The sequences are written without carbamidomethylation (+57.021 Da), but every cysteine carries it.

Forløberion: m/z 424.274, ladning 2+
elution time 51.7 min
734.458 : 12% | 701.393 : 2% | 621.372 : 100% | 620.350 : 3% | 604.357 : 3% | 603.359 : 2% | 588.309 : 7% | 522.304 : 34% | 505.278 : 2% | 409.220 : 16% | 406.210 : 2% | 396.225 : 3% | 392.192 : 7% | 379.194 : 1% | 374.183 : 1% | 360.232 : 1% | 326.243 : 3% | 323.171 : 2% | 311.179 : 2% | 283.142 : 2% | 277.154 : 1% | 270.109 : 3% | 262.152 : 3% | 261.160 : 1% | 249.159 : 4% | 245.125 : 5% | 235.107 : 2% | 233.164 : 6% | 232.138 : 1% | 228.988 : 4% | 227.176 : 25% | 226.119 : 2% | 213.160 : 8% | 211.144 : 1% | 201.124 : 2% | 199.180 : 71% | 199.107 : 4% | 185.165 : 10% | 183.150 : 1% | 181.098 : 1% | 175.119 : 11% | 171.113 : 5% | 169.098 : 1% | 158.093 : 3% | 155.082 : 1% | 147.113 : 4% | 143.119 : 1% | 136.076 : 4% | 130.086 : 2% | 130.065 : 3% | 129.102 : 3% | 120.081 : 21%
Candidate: LIVLFSR
Est. probability: 0.99
Close rivals: none in contention
Formula: C41H70N10O9
Backbone bonds with an ion: 6 of 6
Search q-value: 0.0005
Precursor neutral mass: 846.533 Da
Peaks accounted for:
734.458 : 12% "y6" | 701.393 : 2% "?" | 621.372 : 100% "y5" | 620.350 : 3% "?" | 604.357 : 3% "?" | 603.359 : 2% "y5-H2O" | 588.309 : 7% "?" | 522.304 : 34% "y4" | 505.278 : 2% "y4-NH3" | 409.220 : 16% "y3" | 406.210 : 2% "?" | 396.225 : 3% "?" | 392.192 : 7% "y3-NH3" | 379.194 : 1% "?" | 374.183 : 1% "?" | 360.232 : 1% "?" | 326.243 : 3% "b3" | 323.171 : 2% "?" | 311.179 : 2% "?" | 283.142 : 2% "?" | 277.154 : 1% "?" | 270.109 : 3% "?" | 262.152 : 3% "y2" | 261.160 : 1% "int LF" | 249.159 : 4% "?" | 245.125 : 5% "y2-NH3" | 235.107 : 2% "int FS" | 233.164 : 6% "int LF-CO" | 232.138 : 1% "?" | 228.988 : 4% "?" | 227.176 : 25% "b2" | 226.119 : 2% "?" | 213.160 : 8% "int IV" | 211.144 : 1% "?" | 201.124 : 2% "?" | 199.180 : 71% "a2" | 199.107 : 4% "?" | 185.165 : 10% "int IV-CO" | 183.150 : 1% "?" | 181.098 : 1% "?" | 175.119 : 11% "y1" | 171.113 : 5% "?" | 169.098 : 1% "?" | 158.093 : 3% "y1-NH3" | 155.082 : 1% "?" | 147.113 : 4% "?" | 143.119 : 1% "?" | 136.076 : 4% "?" | 130.086 : 2% "?" | 130.065 : 3% "?" | 129.102 : 3% "?" | 120.081 : 21% "immonium F"

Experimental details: Sample conditions: organism: Metallosphaera javensis; material: whole cells; treatment: none (host monoculture). The protein sample was treated with trypsin for digestion. The fragmentation method was HCD, and the measurements were made on Orbitrap Exploris 480.